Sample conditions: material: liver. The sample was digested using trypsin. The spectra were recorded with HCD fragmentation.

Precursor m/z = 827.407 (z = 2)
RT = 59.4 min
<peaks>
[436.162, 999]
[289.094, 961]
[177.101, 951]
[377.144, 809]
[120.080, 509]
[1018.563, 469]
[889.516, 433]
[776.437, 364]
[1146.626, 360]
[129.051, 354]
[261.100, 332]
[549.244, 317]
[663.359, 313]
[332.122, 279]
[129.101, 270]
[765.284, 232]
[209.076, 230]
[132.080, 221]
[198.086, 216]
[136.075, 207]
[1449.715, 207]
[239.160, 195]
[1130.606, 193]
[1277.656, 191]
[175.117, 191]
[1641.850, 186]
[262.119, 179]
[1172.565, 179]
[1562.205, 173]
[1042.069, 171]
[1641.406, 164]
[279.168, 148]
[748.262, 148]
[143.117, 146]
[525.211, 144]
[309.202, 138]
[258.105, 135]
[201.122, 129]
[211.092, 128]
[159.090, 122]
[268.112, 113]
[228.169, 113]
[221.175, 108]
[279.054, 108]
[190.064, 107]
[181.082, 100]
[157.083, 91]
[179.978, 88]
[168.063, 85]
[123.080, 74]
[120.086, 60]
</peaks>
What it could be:
1) (cam)-FGDMQEIIQNFVR, probability 0.80
Measured neutral mass: 1652.799 Da
Interpreted peaks: [(120.080, "imm F"), (175.117, "y1"), (177.101, "a1"), (258.105, "int. QE"), (262.119, "b2"), (377.144, "b3"), (663.359, "y5"), (748.262, "b6-NH3"), (765.284, "b6"), (776.437, "y6"), (889.516, "y7"), (1018.563, "y8"), (1146.626, "y9"), (1277.656, "y10"), (1449.715, "y12")]